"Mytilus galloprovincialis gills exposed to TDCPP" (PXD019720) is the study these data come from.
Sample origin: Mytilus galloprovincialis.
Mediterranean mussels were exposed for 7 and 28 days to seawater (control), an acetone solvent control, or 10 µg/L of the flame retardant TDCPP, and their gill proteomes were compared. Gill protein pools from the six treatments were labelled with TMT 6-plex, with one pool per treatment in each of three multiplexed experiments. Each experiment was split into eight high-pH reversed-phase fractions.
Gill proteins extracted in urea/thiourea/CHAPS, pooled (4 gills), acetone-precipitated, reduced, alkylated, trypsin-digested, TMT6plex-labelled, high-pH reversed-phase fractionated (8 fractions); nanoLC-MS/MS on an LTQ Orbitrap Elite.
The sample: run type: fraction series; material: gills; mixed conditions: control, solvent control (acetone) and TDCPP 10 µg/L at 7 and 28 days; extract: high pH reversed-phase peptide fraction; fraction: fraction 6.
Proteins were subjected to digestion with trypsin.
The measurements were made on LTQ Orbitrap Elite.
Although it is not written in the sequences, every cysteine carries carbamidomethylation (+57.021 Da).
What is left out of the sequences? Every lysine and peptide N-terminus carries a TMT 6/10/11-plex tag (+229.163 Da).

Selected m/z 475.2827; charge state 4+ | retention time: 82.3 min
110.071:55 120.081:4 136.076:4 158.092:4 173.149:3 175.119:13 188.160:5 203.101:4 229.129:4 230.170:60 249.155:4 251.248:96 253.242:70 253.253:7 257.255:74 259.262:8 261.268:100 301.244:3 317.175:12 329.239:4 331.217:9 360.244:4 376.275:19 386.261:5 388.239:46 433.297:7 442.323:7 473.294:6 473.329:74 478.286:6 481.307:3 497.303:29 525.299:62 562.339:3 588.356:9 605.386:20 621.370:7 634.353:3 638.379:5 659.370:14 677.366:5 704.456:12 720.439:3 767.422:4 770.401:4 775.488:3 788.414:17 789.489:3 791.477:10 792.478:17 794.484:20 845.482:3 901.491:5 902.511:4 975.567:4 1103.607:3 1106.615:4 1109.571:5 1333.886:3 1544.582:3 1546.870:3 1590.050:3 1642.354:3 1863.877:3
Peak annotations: 376.275 is y1, 473.329 is y2, 588.356 is y3, 331.217 is b1, 388.239 is b2, 525.299 is b3, 638.379 is b4, 767.422 is b5, 360.244 is a2, 497.303 is a3, 659.370 is WKD internal, 788.414 is EWKD internal, 110.071 is imm H, 230.170 is intact tag
Top candidate: TGHLEWKDPK - 99%
Mods: only the fixed ones
Error: -0.7 ppm
Explained intensity: 40%
Bonds covered: 8 of 9
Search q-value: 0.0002
Observed mass: 1897.102 Da
Order not fixed by the main ion series: W6-K7